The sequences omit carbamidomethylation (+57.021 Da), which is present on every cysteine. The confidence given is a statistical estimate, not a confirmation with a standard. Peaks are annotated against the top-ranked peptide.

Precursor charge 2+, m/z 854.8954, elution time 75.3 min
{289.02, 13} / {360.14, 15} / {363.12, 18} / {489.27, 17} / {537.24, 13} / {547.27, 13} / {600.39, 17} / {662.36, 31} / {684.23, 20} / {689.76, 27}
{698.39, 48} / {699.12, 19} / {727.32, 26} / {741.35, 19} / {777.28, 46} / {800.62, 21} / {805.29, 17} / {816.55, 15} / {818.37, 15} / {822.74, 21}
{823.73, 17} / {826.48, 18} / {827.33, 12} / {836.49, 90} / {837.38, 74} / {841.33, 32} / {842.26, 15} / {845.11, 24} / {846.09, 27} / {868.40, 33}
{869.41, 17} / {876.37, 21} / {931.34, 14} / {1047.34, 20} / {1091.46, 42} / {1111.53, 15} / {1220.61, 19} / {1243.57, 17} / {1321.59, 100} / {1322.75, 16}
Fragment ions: y3 363.12 | y5 547.27 | y6 662.36 | y7 777.28 | y8 876.37 | y10 1091.46 | y11 1220.61 | y12 1321.59 | b3 289.02 | b10 1047.34 | y10-18^2+ 537.24 | a4 360.14 | a8 805.29 | b5 or y9^2+ 489.27 | parent-18^2+ 846.09 | y12 M+1 1322.75
Assignment: CAGVTENTVDDLATSR
How sure: 99%
Formula: C67H113N21O29S | Theoretical neutral mass: 1707.7734 Da | Explained intensity: 41% | Bonds covered: 9 of 15 | Measured neutral mass: 1707.776 Da | Residues the ladder does not order: C1-G3, N7-T8, L12-A13, T14-R16

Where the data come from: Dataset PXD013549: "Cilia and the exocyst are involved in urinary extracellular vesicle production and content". The sample was prepared from Canis lupus familiaris. The sample: strain: MDCK; material: extracellular vesicles from conditioned medium; medium: MEM with 5% exosome-depleted FBS; extract: ultracentrifugation pellet, tryptic digest. Digestion was done with trypsin. The data come from LTQ Orbitrap Elite. Fragment m/z values are accurate only to about 0.5.